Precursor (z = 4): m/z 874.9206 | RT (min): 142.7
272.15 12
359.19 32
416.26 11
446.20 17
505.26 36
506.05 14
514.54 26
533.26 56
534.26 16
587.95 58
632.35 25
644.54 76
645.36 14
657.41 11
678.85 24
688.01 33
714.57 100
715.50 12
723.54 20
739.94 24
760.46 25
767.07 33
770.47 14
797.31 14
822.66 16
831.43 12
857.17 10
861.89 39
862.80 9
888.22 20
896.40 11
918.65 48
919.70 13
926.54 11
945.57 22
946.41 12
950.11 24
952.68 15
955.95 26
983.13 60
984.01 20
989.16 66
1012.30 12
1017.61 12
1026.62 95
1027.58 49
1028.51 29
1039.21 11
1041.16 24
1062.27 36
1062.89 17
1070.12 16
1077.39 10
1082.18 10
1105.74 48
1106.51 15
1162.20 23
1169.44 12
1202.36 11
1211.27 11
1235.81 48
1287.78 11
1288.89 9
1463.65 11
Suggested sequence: (+229.16)-DAPSGIGSIFLSASELEDGSEEMGQGAVSSSPR - 99%
Modified residues: a TMT 6/10/11-plex tag on the N-terminus; Elemental formula: C143[13C]4H235N38[15N]O57S; Matched intensity: 61%; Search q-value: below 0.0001; Taxon: Homo sapiens; Observed mass: 3495.653 Da; Stretches of unproven order: D1-A2, P3-G5, G7-I9, G19-S20, G24-Q25, G26-A27, P32-R33
Peak assignments:
272.15 y2 +PR
359.19 y3 +S
446.20 y4 +S
533.26 y5 +S
632.35 y6 +V
760.46 y8 +GA
945.57 y10 +GQ
739.94 y15++
797.31 y16++ +D
861.89 y17++ +E
918.65 y18++ +L
983.13 y19++ +E
1026.62 y20++ +S
1062.27 y21++ +A
1105.74 y22++ +S
1162.20 y23++ +L
1235.81 y24++ +F
416.26 b2 +(+229.16)-DA
657.41 b5 +PSG
770.47 b6 +I
587.95 b10++
1287.78 b11 +L
644.54 b11++
688.01 b12++ +S
723.54 b13++ +A
767.07 b14++ +S
888.22 b16++ +EL
952.68 b17++ +E
1082.18 b20++ +DGS
1211.27 b22++ +EE
1017.61 y20-H2O++
896.40 b8-H2O
534.26 y5 M+1
946.41 y10 M+1
1288.89 b11 M+1

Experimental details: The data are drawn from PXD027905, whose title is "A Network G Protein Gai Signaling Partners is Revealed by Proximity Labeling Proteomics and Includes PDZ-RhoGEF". The material is from Homo sapiens. The protease here was trypsin. The measurements used Orbitrap Fusion as the mass spectrometer and CID for fragmentation. Expect fragment mass errors of up to 0.5 m/z.